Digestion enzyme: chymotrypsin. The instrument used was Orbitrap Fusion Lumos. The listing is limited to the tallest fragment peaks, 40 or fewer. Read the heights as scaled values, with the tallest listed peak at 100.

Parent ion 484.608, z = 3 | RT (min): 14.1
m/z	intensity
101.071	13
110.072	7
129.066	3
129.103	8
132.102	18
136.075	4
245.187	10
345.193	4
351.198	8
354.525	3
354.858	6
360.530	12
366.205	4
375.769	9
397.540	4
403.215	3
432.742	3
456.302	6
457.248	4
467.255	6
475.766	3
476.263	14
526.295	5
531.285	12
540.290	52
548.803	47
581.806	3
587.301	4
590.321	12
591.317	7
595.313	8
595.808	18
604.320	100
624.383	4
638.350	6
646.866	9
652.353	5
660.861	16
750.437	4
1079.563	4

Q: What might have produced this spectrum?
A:
- KSQRHLGGSQQLL, 0.99

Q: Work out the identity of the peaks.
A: {"132.10": "y1", "245.19": "y2", "750.44": "b6", "432.74": "b8^2", "476.26": "b9^2", "1079.56": "b10", "540.29": "b10^2", "604.32": "b11^2", "660.86": "b12^2", "467.26": "b9-H2O^2", "531.29": "b10-H2O^2", "595.31": "b11-H2O^2", "595.81": "b11-NH3^2", "652.35": "b12-NH3^2", "101.07": "imm Q", "110.07": "imm H"}

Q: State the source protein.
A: Semenogelin-1 (SEMG1, P04279), residues 95 to 107.

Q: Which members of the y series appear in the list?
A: y1 and y2.

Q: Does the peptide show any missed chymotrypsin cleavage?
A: 2, namely after L6 and L12.

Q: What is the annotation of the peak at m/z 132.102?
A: You are looking at y1 at m/z 132.102, which corresponds to the last residue (L), charge 1+.